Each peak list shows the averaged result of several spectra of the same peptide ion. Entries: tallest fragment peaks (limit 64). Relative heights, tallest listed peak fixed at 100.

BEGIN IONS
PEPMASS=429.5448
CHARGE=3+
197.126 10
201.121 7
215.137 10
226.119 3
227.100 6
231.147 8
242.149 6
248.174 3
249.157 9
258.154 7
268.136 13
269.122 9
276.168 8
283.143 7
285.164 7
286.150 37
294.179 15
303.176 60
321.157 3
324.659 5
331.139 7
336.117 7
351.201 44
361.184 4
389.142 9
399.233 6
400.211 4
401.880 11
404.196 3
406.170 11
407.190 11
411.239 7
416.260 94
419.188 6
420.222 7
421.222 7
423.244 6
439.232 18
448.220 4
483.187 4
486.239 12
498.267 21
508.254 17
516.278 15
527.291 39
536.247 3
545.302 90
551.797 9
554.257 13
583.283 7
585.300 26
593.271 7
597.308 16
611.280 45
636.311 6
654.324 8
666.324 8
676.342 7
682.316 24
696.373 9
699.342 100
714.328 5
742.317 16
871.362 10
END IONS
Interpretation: KFYDGMEIQR
Confidence in the match: 99%
Calculated mass: 1285.6125 Da
Backbone bonds with an ion: 7 of 9
Ions assigned:
mz,ion
303.176,y2
416.260,y3
545.302,y4
676.342,y5
276.168,b2
439.232,b3
554.257,b4
611.280,b5
742.317,b6
871.362,b7
285.164,y2-H2O
286.150,y2-NH3
399.233,y3-NH3
527.291,y4-H2O
421.222,b3-H2O
536.247,b4-H2O
269.122,b4-NH3²⁺
593.271,b5-H2O
248.174,a2
411.239,a3
583.283,a5
714.328,a6
242.149,int(IQ)
336.117,int(YDG)
483.187,int(FYDG)

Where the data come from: The analysed material came from Zea mays. The fragmentation method was CID.